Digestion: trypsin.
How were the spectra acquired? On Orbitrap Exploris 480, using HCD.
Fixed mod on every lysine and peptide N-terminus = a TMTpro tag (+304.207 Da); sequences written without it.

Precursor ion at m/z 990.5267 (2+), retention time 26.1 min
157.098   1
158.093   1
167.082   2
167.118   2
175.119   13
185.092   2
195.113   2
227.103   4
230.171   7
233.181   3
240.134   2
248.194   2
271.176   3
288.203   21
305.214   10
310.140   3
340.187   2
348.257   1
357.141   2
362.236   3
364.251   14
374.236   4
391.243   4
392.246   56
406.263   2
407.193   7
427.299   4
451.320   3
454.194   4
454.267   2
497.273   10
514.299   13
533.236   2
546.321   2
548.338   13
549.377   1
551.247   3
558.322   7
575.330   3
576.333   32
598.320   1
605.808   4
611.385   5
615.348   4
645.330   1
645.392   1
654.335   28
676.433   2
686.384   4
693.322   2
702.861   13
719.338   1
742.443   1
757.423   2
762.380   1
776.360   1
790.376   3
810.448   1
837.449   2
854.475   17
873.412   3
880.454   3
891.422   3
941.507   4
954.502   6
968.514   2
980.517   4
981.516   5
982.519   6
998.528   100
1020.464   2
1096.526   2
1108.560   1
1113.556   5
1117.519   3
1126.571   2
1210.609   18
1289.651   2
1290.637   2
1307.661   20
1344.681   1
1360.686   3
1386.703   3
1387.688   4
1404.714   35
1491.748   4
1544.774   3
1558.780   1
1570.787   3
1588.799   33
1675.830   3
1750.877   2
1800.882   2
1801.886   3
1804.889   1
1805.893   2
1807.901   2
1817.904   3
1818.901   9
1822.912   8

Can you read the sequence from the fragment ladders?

Neutral mass 1979.039 Da (precursor m/z 990.5267, 2+).

Reading the y ions from the C-terminus, with water plus a proton (19.018) as the start:
y1 175.119: +156.101 = R
y2 288.203: +113.084 = L/I
y4 514.299: +226.096 = a gap that could be E + P
y5 615.348: +101.049 = T
y6 686.384: +71.036 = A
y7 757.423: +71.039 = A
y8 854.475: +97.052 = P
y9 941.507: +87.032 = S
y10 998.528: +57.021 = G
y11 1113.556: +115.028 = D
y12 1210.609: +97.053 = P
y13 1307.661: +97.052 = P
y14 1404.714: +97.053 = P
y15 1491.748: +87.034 = S
y16 1588.799: +97.051 = P
End of the y ladder to MH+: 391.25 = S with the terminal +304.21

b ladder, read from the N-terminal end, beginning with a proton (1.007):
b1 392.246: +391.239 = S with the terminal +304.21
b3 576.333: +184.087 = a gap that could be P + S
b ion 982.519: +406.186 = residues not identified by this step
b ion 1126.571: +144.052 = a gap that could be G + S

So far the sequence reads SPSPPPDGSPAAT{226.096}LR, with masses in place of the unread parts. L = Leu or Ile.

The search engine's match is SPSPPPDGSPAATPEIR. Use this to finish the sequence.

Gap 226.096 -> PE (226.095)
Calculated mass 1979.028 Da; observed 1979.039 Da.

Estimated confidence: confident
Ions assigned:
* 175.119 = y1+
* 288.203 = y2+
* 514.299 = y4+
* 615.348 = y5+
* 686.384 = y6+
* 757.423 = y7+
* 854.475 = y8+
* 941.507 = y9+
* 998.528 = y10+
* 1113.556 = y11+
* 1210.609 = y12+
* 605.808 = y12++
* 1307.661 = y13+
* 654.335 = y13++
* 1404.714 = y14+
* 702.861 = y14++
* 1491.748 = y15+
* 1588.799 = y16+
* 392.246 = b1+
* 576.333 = b3+
* 982.519 = b7+
* 1126.571 = b9+
* 158.093 = y1-NH3+
* 271.176 = y2-NH3+
* 497.273 = y4-NH3+
* 598.320 = y5-NH3+
* 837.449 = y8-NH3+
* 980.517 = y10-H2O+
* 1096.526 = y11-NH3+
* 1289.651 = y13-H2O+
* 1290.637 = y13-NH3+
* 645.330 = y13-H2O++
* 1386.703 = y14-H2O+
* 1387.688 = y14-NH3+
* 1570.787 = y16-H2O+
* 558.322 = b3-H2O+
* 1108.560 = b9-H2O+
* 364.251 = a1+
* 548.338 = a3+
* 981.516 = precursor-H2O++
* 157.098 = int PS-CO
* 167.082 = int PS-H2O
* 167.118 = int PP-CO
* 185.092 = int PS
* 195.113 = int PP
* 227.103 = int PE
* 240.134 = int PAA
* 310.140 = int PPD
* 340.187 = int PEI
* 357.141 = int PDGS
* 407.193 = int PPPD
* 454.194 = int PPDGS
* 551.247 = int PPPDGS
* 305.214 = cleaved tag